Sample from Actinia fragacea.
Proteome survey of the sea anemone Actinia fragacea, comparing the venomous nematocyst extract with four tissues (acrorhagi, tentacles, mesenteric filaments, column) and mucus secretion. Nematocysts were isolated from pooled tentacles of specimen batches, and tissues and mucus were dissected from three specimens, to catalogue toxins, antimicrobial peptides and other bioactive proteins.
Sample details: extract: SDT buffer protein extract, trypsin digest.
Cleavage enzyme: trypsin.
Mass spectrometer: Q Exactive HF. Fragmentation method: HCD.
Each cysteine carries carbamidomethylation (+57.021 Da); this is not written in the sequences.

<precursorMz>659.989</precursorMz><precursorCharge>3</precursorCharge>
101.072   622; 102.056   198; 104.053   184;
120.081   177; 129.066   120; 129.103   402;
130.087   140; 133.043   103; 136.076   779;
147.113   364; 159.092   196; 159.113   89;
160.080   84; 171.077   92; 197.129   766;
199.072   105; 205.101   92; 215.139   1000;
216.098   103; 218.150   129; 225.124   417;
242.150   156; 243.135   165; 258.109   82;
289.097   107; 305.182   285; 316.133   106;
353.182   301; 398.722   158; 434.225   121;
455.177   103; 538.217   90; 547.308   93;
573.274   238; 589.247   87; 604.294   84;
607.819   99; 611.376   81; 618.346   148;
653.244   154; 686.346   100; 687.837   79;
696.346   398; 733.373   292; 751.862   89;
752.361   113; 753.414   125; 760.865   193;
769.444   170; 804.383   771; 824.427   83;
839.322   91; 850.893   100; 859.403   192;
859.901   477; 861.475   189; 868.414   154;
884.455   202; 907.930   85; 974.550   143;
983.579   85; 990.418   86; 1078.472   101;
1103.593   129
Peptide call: ELQSECQELKDALESAK
Conf.: very strong
Lower-ranked matches: none
PTMs: only the fixed ones
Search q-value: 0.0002
Ion assignments: {"y(1)": 147.113, "y(2)": 218.150, "y(3)": 305.182, "y(4)": 434.225, "y(5)": 547.308, "y(6)": 618.346, "y(7)": 733.373, "y(8)": 861.475, "y(9)": 974.550, "y(10)": 1103.593, "y(12)++": 696.346, "y(13)++": 760.865, "y(14)++": 804.383, "y(15)++": 868.414, "b(2)": 243.135, "y(1)-H2O": 129.103, "y(1)-NH3": 130.087, "y(11)-NH3++": 607.819, "y(12)-NH3++": 687.837, "y(13)-H2O++": 751.862, "y(15)-H2O++": 859.403, "y(15)-NH3++": 859.901, "b(2)-H2O": 225.124, "b(3)-H2O": 353.182, "a(1)": 102.056, "a(2)": 215.139, "internal QS": 216.098, "internal LQ": 242.150, "internal QE": 258.109, "internal CQ": 289.097, "Imm-Q": 101.072, "Imm-C(cam)": 133.043, "y(13)-H2O++ isotope": 752.361}